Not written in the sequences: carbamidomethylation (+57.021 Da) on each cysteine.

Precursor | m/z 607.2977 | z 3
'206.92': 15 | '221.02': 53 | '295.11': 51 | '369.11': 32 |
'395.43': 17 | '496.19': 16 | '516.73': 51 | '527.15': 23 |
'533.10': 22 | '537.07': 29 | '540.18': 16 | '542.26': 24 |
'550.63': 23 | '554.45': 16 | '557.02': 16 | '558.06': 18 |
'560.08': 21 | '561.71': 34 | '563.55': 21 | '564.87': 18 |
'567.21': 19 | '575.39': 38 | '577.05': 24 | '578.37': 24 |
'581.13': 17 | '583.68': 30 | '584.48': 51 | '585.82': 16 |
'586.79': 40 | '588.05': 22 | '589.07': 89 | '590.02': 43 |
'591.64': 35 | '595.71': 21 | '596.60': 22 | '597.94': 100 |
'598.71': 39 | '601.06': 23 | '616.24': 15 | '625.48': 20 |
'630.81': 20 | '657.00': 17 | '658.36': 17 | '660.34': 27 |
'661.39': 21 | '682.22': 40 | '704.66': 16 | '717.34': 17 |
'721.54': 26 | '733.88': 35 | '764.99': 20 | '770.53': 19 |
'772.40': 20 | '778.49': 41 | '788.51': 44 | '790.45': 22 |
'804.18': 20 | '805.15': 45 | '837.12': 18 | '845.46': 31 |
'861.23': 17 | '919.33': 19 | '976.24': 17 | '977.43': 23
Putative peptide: MDDPTPFDIQAEVTLK
Probability correct: 0.90
Modified residues: none; Error: +0.2 ppm; Intensity explained: 22%; Species: Mus musculus; Observed mass: 1818.871 Da
Explained peaks:
m/z 295.11: y5++
m/z 516.73: b9++
m/z 560.08: b5
m/z 589.07: y5
m/z 590.02: y5 13C
m/z 616.24: b11++
m/z 630.81: y11++
m/z 660.34: y6
m/z 788.51: y7
m/z 804.18: b7
m/z 919.33: b8

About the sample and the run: Organism: Mus musculus. The sample: material: aortic arch; genotype: Ldlr knockout; medium: high-fat diet; time: 15 weeks of treatment; treatment: control antisense oligonucleotide (ASO-CT). The protease used was trypsin. Instrument used: Orbitrap Fusion Lumos. Fragmentation used: CID. Fragment m/z values are accurate only to about 0.5.